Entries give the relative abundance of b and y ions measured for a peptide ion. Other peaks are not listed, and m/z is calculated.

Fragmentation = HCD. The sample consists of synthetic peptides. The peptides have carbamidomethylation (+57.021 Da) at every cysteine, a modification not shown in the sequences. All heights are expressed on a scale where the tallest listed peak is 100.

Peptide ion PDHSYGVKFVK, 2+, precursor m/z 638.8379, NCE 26
147.113|32 y1
213.087|26 b2
350.146|7 b3
393.250|8 y3
437.178|7 b4
532.798|100 y9^2
565.785|11 b10^2
590.311|37 y10^2
677.434|10 y6
756.331|7 b7
927.530|28 y8
1064.589|13 y9
1130.563|9 b10

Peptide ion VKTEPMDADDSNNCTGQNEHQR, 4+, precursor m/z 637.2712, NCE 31
175.119|54 y1
228.171|49 b2
278.160|12 b5^2
303.178|69 y2
401.194|18 b7^2
434.705|45 y7^2
440.236|86 y3
458.261|57 b4
485.228|74 y8^2
565.244|100 y9^2
569.279|24 y4
595.256|14 b11^2
622.265|95 y10^2
679.287|78 y11^2
683.322|63 y5
686.354|31 b6
722.803|65 y12^2
780.316|64 y13^2
801.381|70 b7
811.381|25 y6
837.830|66 y14^2
868.402|91 y7
872.418|33 b8
873.348|52 y15^2
930.862|58 y16^2
969.450|67 y8
987.445|29 b9
1102.472|14 b10
1129.480|30 y9

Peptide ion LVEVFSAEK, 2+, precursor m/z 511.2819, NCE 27
147.113|2 y1
213.160|56 b2
276.155|3 y2
291.150|2 y5^2
340.684|1 y6^2
342.202|13 b3
347.193|4 y3
405.206|1 y7^2
434.225|10 y4
441.271|2 b4
454.740|3 y8^2
581.293|20 y5
588.339|1 b5
680.361|20 y6
746.408|1 b7
809.404|100 y7
875.451|1 b8
908.472|11 y8

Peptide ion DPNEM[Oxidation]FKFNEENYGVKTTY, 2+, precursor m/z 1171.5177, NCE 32
182.081|5 y1
213.087|12 b2
283.129|13 y2
327.130|18 b3
384.177|6 y3
456.173|43 b4
512.271|100 y4
603.208|24 b5
611.340|11 y5
668.361|23 y6
699.288|5 b11^2
750.276|19 b6
756.309|9 b12^2
831.425|12 y7
837.841|6 b13^2
866.351|7 b14^2
870.417|3 y14^2
878.371|8 b7
945.468|8 y8
1008.456|6 y16^2
1025.440|9 b8
1030.457|8 b17^2
1065.478|4 y17^2
1074.510|5 y9
1114.004|28 y18^2
1203.553|7 y10
1268.525|3 b10
1317.596|9 y11
1397.568|3 b11
1464.664|7 y12

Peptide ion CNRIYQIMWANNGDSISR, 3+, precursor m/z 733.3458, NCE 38
175.119|62 y1
216.095|7 b3^2
262.151|10 y2
375.235|7 y3
418.198|45 b6^2
462.267|68 y4
544.266|23 b4
577.294|12 y5
633.300|9 b9^2
634.315|32 y6
707.329|38 b5
748.358|28 y7
835.388|100 b6
862.401|70 y8
933.438|79 y9
948.472|53 b7
1079.512|65 b8
1119.518|57 y10